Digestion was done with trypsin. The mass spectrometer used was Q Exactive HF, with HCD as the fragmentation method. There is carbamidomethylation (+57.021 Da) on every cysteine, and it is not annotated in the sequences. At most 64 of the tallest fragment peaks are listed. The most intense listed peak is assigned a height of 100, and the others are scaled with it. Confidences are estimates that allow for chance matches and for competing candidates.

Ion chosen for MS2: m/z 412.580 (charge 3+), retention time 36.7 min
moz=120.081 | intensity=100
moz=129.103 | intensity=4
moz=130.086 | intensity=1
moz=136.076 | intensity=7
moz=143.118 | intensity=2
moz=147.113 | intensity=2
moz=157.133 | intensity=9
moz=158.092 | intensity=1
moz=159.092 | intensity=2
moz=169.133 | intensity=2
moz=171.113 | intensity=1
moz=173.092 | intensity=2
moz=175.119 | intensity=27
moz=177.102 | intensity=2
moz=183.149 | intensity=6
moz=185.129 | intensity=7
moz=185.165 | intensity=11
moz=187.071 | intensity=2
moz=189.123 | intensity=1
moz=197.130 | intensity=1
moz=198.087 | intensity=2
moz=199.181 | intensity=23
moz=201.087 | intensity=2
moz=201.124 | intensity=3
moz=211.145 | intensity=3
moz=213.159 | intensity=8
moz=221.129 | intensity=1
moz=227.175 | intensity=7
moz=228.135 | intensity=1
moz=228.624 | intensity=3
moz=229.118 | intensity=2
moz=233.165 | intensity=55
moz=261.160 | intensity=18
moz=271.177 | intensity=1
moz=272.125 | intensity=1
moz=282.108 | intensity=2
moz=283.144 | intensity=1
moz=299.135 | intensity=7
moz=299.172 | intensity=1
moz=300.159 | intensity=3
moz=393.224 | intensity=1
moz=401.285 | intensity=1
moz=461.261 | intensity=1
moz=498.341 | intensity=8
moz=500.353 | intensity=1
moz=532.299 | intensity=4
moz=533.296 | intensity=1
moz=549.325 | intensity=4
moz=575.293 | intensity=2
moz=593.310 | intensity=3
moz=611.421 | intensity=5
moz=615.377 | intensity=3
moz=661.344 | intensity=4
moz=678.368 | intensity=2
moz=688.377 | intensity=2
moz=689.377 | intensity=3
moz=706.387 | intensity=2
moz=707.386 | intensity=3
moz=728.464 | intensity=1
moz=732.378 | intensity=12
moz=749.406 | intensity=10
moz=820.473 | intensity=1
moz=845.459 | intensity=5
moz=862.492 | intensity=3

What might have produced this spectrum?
{"LFIIAEAFRR": 0.99}

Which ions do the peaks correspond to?
mz,ion
175.119,y1 +R
549.325,y4 +AFR
678.368,y5 +E
749.406,y6 +A
862.492,y7 +I
261.160,b2 +LF
158.092,y1-NH3
461.261,y3-NH3
532.299,y4-NH3
661.344,y5-NH3
732.378,y6-NH3
845.459,y7-NH3
233.165,a2
157.133,internal-IA-CO
173.092,internal-AE-CO
185.129,internal-IA
199.181,internal-II-CO
201.087,internal-AE
227.175,internal-II
272.125,internal-AEA
120.081,immonium F

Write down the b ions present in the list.
b2.

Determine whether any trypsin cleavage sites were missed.
The peptide has 1, after R9.

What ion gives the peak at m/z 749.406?
m/z 749.406 is due to y6, that is, the last 6 residues (AEAFRR), charge 1+.

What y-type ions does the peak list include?
y1, y4, y5, y6 and y7.